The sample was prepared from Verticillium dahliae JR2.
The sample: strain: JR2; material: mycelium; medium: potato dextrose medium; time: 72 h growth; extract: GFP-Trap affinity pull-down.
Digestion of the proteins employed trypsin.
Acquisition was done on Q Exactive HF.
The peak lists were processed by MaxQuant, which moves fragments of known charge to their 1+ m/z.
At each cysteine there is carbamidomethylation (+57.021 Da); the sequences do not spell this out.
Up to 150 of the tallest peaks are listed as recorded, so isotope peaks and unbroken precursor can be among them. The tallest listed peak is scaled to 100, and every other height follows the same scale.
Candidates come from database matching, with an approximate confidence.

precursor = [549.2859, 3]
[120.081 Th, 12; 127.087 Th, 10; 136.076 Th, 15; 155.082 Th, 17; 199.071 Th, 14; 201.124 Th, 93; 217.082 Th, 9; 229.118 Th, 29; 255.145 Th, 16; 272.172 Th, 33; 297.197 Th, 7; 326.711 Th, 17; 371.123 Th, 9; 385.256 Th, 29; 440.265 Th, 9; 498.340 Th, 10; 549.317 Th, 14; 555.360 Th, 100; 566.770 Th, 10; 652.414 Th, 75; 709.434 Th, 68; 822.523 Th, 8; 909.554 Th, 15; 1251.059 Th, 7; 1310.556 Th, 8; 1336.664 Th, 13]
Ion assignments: 272.172 (y2 +PR), 385.256 (y3 +L), 498.340 (y4 +I), 555.360 (y5 +G), 652.414 (y6 +P), 326.711 (y6++), 709.434 (y7 +G), 822.523 (y8 +L), 909.554 (y9 +S), 229.118 (b2 +DL), 255.145 (y2-NH3), 201.124 (a2), 127.087 (GP-CO internal), 155.082 (GP internal), 199.071 (DT-H2O internal), 217.082 (DT internal), 136.076 (Imm-Y)
Interpretation: DLDTEYSLGPGILPR [0.99]
Formula: C73H116N18O25
Monoisotopic mass: 1644.8359 Da
Precursor error: -0.0 ppm
Intensity explained: 86%
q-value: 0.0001
Stretches of unproven order: D1-L2, D3-Y6, P14-R15